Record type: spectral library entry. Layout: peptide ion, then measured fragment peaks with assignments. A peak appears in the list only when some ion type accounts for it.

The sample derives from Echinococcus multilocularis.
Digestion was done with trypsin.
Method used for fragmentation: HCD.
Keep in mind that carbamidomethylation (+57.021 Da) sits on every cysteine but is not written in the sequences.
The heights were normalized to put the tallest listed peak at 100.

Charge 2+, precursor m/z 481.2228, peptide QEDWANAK
84.045	67	immonium E-H2O
84.081	87	immonium K-NH3
87.056	7	immonium N
88.040	6	immonium D
101.072	28	a1
101.108	6	immonium K
102.056	24	immonium E
129.103	100	y1-H2O
130.087	25	y1-NH3
147.113	41	y1
159.092	54	immonium W
200.139	5	y2-H2O
201.123	3	y2-NH3
218.150	26	y2
230.113	9	a2
240.097	9	b2-H2O
241.082	15	b2-NH3
315.166	11	y3-NH3
332.192	21	y3
355.125	10	b3-H2O
372.167	4	WAN internal
386.199	6	y4-NH3
403.230	42	y4
472.221	7	precursor-H2O^2
541.203	4	b4-H2O
542.190	9	b4-NH3
589.309	12	y5
612.239	7	b5-H2O
704.331	17	y6
726.285	10	b6-H2O
Chance of being right: 0.99

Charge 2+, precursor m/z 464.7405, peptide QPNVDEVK
70.066	46	immonium P
72.082	46	immonium V
84.045	24	immonium E-H2O
84.082	64	immonium K-NH3
87.056	21	immonium N
88.040	8	immonium D
101.071	6	a1
102.056	34	immonium E
129.102	100	y1-H2O
130.086	54	y1-NH3
147.113	95	y1
186.124	37	NV-CO internal
208.108	42	b2-H2O
209.092	54	b2-NH3
214.119	11	NV internal
217.082	22	DE-CO internal
228.171	6	y2-H2O
245.077	19	DE internal
246.181	65	y2
322.152	4	b3-H2O
323.134	53	b3-NH3
344.146	12	VDE internal
357.213	21	y3-H2O
375.224	11	y3
400.714	4	y7^2
422.203	6	b4-NH3
455.735	24	precursor-H2O^2
458.191	9	NVDE internal
490.250	48	y4
536.247	30	b5-H2O
589.320	16	y5
665.288	45	b6-H2O
686.340	4	y6-NH3
703.361	15	y6
764.356	12	b7-H2O
Chance of being right: 0.99

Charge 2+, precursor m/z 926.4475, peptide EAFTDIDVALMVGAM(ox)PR
173.092	29	a2
175.119	65	y1
183.077	17	b2-H2O
201.088	55	b2
255.145	19	y2-NH3
272.172	49	y2
286.140	15	DVA internal
330.142	24	b3-H2O
344.145	13	DID internal
346.139	25	FTD-H2O internal
348.156	18	b3
364.150	34	FTD internal
431.191	17	b4-H2O
445.194	18	TDID internal
483.268	35	y5-CH4SO
490.245	13	y4
530.230	20	y5-NH3
546.217	29	b5-H2O
547.268	48	y5
564.228	24	b5
646.338	34	y6
713.382	43	y7-CH4SO
777.376	49	y7
826.460	63	y8-CH4SO
890.455	52	y8
897.498	95	y9-CH4SO
961.497	80	y9
996.568	45	y10-CH4SO
1060.569	32	y10
1111.595	100	y11-CH4SO
1175.590	59	y11
1224.679	22	y12-CH4SO
1288.661	19	y12
1339.705	25	y13-CH4SO
1403.697	16	y13
Chance of being right: 0.90